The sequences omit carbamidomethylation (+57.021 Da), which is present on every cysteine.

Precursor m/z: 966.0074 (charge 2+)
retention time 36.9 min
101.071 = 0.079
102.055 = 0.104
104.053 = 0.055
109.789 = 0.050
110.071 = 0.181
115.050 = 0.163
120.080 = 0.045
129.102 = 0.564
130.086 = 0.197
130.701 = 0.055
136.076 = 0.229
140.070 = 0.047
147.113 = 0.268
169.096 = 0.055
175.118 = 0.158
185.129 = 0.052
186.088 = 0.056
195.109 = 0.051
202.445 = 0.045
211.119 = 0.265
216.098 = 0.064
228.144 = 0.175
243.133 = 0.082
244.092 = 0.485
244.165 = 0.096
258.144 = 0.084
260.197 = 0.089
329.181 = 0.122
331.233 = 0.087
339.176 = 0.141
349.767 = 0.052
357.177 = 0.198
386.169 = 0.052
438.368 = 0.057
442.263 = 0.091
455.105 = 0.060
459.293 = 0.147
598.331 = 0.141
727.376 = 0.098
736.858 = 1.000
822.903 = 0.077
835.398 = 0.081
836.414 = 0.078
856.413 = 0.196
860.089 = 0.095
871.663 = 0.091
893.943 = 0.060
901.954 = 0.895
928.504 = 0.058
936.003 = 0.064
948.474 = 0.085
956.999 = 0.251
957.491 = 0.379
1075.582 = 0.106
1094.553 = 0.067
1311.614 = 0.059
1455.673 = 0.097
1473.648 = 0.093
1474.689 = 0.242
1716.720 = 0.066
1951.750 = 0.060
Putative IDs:
1. ARQLEEELRTMDQALK	99%
Theoretical neutral mass: 1929.9942 Da
Error: +3.1 ppm
Explained intensity: 57%
Backbone bonds with an ion: 8 of 15
Observed mass: 1930.000 Da
Residues whose order the peaks leave open: A1-R2, Q3-E5, L8-D12
Peak labels: {"147.113": "y(1)+", "260.197": "y(2)+", "331.233": "y(3)+", "459.293": "y(4)+", "1075.582": "y(9)+", "228.144": "b(2)+", "598.331": "b(5)+", "727.376": "b(6)+", "856.413": "b(7)+", "736.858": "b(12)++", "836.414": "b(14)++", "129.102": "y(1)-H2O+", "130.086": "y(1)-NH3+", "442.263": "y(4)-NH3+", "211.119": "b(2)-NH3+", "339.176": "b(3)-NH3+", "1455.673": "b(12)-NH3+", "956.999": "parent-H2O++", "957.491": "parent-NH3++", "185.129": "int. AL", "216.098": "int. DQ-CO", "243.133": "int. LE", "244.092": "int. DQ", "101.071": "immonium Q", "102.055": "immonium E", "104.053": "immonium M"}

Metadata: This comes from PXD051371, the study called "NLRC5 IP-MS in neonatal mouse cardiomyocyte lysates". The biological material was derived from Mus musculus. Digestion: trypsin. Instrument and fragmentation method: Q Exactive HF, HCD.